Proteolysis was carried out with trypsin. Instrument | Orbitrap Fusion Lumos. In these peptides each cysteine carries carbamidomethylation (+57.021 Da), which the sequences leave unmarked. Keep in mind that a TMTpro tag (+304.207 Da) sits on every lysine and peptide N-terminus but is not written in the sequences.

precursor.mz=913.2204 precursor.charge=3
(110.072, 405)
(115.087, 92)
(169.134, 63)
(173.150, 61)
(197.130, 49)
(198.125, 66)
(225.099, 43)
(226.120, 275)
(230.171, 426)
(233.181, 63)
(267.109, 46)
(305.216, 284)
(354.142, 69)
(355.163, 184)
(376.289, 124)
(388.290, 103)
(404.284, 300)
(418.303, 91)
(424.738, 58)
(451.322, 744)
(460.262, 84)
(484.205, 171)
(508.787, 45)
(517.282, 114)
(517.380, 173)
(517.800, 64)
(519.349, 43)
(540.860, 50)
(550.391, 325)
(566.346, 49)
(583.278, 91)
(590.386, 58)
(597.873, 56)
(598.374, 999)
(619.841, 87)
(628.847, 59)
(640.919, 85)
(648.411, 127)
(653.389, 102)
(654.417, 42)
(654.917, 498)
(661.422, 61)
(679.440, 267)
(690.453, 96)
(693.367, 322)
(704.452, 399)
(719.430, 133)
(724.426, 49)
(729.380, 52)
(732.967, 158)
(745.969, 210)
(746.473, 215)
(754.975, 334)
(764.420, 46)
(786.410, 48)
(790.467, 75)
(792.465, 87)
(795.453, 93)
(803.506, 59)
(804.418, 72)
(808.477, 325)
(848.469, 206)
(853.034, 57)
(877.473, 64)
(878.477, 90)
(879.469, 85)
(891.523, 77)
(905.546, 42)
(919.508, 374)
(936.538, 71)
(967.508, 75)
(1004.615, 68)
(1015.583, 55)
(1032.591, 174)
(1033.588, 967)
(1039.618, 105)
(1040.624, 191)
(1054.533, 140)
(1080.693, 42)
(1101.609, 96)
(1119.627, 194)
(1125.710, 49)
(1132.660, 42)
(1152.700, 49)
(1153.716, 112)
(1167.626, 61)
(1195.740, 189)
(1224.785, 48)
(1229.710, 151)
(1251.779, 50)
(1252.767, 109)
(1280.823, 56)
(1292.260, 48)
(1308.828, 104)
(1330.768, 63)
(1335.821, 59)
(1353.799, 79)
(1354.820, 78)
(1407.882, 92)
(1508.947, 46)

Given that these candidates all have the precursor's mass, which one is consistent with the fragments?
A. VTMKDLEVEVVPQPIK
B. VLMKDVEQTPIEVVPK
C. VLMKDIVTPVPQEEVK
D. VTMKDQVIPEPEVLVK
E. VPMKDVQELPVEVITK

C; VLMKDIVTPVPQEEVK.

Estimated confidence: 99%
Interpreted peaks: y1 451.322, y2 550.391, y3 679.440, y4 808.477, y5 936.538, y6 1033.588, y7 1132.660, y8 1229.710, y9 1330.768, b1 404.284, b3 648.411, b4++ 540.860, b5 1195.740, b5++ 598.374, b6 1308.828, b6++ 654.917, b7 1407.882, b7++ 704.452, b8 1508.947, b8++ 754.975, b9++ 803.506, b10++ 853.034, y3-H2O 661.422, y4-H2O 790.467, y5-NH3 919.508, y5-NH3++ 460.262, y6-H2O 1015.583, y6-NH3++ 508.787, b8-H2O++ 745.969, a1 376.289, a6 1280.823, internal PV-CO 169.134, internal PV 197.130, internal PQ-CO 198.125, internal PQ 226.120, internal PQE 355.163, internal PQEE 484.205, internal PQEEV 583.278, internal LMKD 792.465, intact tag 305.216, b8-H2O++ 13C 746.473